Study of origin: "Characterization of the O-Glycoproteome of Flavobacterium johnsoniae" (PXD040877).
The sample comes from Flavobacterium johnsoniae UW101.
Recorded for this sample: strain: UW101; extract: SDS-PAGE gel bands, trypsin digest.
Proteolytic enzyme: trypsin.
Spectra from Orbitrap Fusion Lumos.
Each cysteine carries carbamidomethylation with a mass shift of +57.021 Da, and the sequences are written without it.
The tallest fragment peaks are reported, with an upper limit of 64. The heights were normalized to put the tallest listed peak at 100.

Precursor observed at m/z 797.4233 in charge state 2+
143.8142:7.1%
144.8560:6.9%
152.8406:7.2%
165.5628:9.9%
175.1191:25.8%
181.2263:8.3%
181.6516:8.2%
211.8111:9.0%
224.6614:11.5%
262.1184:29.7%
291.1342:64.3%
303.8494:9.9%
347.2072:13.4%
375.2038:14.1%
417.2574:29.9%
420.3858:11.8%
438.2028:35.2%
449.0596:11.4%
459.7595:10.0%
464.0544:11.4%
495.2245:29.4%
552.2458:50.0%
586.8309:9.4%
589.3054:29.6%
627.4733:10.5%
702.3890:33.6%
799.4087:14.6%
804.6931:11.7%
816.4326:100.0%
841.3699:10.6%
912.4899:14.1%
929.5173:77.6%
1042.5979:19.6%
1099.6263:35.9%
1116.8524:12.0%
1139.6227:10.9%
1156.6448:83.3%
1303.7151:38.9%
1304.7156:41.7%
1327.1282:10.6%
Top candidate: (+27.99)-YVFGGLINLGDNKR
Est. probability: 90%
Lower-ranked matches: none
Intensity explained: 79%
Cleavages seen: 10 of 13
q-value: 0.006
Taxon: Flavobacterium johnsoniae
Stretches of unproven order: Y1-V2, G10-D11, N12-K13
Fragment assignments: 175.1191 -> y1, 262.1184 -> int(FGG), 291.1342 -> b2, 375.2038 -> int(FGGL), 417.2574 -> y3, 438.2028 -> b3, 495.2245 -> b4, 552.2458 -> b5, 589.3054 -> y5, 702.3890 -> y6, 799.4087 -> y7-NH3, 816.4326 -> y7, 912.4899 -> y8-NH3, 929.5173 -> y8, 1042.5979 -> y9, 1099.6263 -> y10, 1139.6227 -> y11-NH3, 1156.6448 -> y11, 1303.7151 -> y12, 1304.7156 -> y12+i